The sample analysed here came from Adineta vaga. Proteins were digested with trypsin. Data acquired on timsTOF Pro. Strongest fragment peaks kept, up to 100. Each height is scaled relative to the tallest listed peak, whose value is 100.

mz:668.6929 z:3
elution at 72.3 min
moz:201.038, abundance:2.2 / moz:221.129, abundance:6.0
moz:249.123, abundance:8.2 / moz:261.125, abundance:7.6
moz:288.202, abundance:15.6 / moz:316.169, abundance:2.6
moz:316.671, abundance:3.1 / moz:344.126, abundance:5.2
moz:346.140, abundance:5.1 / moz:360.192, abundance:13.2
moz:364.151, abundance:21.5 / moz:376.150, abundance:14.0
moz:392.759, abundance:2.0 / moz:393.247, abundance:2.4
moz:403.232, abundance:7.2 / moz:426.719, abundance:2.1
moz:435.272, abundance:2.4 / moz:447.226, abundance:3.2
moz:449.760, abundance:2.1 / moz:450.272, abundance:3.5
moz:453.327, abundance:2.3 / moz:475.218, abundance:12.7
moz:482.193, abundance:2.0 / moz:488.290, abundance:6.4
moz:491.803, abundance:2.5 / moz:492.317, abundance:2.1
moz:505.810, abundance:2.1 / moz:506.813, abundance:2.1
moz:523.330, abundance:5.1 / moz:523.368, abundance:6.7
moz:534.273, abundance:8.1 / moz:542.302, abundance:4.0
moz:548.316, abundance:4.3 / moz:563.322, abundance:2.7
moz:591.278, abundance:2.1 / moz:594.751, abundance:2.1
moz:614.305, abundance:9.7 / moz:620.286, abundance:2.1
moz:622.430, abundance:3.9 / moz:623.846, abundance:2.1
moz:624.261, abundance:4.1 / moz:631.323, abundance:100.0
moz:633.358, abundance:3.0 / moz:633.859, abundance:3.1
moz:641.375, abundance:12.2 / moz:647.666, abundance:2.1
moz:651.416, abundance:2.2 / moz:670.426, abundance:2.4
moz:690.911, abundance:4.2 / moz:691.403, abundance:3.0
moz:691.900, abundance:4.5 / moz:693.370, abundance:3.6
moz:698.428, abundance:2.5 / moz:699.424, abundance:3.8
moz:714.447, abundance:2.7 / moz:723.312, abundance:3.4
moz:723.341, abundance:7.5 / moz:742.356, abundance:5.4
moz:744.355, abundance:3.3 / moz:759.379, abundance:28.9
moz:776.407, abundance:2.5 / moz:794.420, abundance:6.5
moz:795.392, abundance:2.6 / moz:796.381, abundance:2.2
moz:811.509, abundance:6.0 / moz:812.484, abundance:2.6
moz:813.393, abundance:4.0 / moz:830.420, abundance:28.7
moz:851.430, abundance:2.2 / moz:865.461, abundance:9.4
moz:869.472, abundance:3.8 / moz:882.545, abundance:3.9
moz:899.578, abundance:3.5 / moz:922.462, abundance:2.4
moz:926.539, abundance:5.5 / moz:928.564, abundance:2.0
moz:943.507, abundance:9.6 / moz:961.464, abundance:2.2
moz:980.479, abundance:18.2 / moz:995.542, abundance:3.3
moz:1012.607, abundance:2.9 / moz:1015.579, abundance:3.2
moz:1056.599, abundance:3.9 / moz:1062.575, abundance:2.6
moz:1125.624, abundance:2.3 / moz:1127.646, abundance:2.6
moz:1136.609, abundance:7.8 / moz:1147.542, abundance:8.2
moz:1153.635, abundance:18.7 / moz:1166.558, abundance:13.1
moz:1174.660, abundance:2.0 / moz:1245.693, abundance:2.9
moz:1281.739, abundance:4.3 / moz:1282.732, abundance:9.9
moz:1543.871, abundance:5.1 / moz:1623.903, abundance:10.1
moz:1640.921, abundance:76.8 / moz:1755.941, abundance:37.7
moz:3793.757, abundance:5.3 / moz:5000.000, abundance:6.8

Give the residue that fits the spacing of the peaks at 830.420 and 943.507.
The gap is 113.087, which matches leucine or isoleucine (L/I), residue mass 113.084.

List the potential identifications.
TFDPYVKPLLAQPMDLR - 99%

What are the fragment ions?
[(288.20, "y(2)"), (403.23, "y(3)"), (534.27, "y(4)"), (631.32, "y(5)"), (316.17, "y(5)++"), (759.38, "y(6)"), (830.42, "y(7)"), (943.51, "y(8)"), (1056.60, "y(9)"), (1153.64, "y(10)"), (1281.74, "y(11)"), (641.38, "y(11)++"), (690.91, "y(12)++"), (1543.87, "y(13)"), (1640.92, "y(14)"), (1755.94, "y(15)"), (249.12, "b(2)"), (364.15, "b(3)"), (624.26, "b(5)"), (723.34, "b(6)"), (851.43, "b(7)"), (1174.66, "b(10)"), (1245.69, "b(11)"), (614.31, "y(5)-NH3"), (742.36, "y(6)-NH3"), (813.39, "y(7)-NH3"), (1136.61, "y(10)-NH3"), (1623.90, "y(14)-NH3"), (869.47, "y(15)-H2O++"), (346.14, "b(3)-H2O"), (221.13, "a(2)"), (261.13, "internal PY"), (344.13, "internal PMD"), (360.19, "internal PYV"), (376.15, "internal DPY"), (475.22, "internal DPYV"), (488.29, "internal PYVK"), (698.43, "internal PYVKPL")]